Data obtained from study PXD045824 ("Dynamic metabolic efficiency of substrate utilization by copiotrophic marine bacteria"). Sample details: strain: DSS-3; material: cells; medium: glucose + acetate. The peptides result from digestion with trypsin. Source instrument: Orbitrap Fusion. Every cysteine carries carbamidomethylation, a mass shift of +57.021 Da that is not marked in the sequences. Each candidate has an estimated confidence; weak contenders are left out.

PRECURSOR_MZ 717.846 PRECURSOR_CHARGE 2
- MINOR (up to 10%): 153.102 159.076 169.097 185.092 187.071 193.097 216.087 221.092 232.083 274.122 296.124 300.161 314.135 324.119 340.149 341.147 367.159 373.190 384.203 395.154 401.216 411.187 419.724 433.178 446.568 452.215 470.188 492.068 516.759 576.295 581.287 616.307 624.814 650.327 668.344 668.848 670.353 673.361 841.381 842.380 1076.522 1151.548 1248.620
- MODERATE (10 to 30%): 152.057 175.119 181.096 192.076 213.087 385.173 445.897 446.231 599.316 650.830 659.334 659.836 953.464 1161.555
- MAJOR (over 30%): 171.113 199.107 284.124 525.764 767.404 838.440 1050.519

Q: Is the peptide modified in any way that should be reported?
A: Modifications to report: none.

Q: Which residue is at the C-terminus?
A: The residue is arginine (R).

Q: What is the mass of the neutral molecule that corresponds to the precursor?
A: Result 1433.677 Da; calc: (m/z − 1.00728) × 2.

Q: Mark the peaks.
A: 175.12 is y1 +R, 401.22 is y3 +PE, 599.32 is y5 +PT, 670.35 is y6 +A, 767.40 is y7 +P, 384.20 is y7^2, 838.44 is y8 +A, 419.72 is y8^2, 953.46 is y9 +D, 1050.52 is y10 +P, 525.76 is y10^2, 1248.62 is y12 +PT, 624.81 is y12^2, 187.07 is b2 +AD, 284.12 is b3 +P, 385.17 is b4 +T, 516.76 is y10-H2O^2, 367.16 is b4-H2O, 159.08 is a2, 169.10 is AP internal, 171.11 is PT-CO internal, 181.10 is PT-H2O internal, 185.09 is DP-CO internal, 199.11 is PT internal, 213.09 is DP internal, 296.12 is DPT-H2O internal, 314.14 is DPT internal, 411.19 is DPTP internal, 452.22 is PDAPA internal

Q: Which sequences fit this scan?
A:
1. ADPTPDAPAPTPER - confident, 99%

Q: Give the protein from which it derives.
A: FAS1-like dehydratase domain-containing protein (SPO1598, Q5LT16, Ruegeria pomeroyi), residues 147 to 160.

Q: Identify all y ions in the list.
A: y1, y3, y5, y6, y7, y8, y9, y10 and y12.

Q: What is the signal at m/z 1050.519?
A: You are looking at y10 at m/z 1050.519, which corresponds to the last 10 residues (PDAPAPTPER), charge 1+.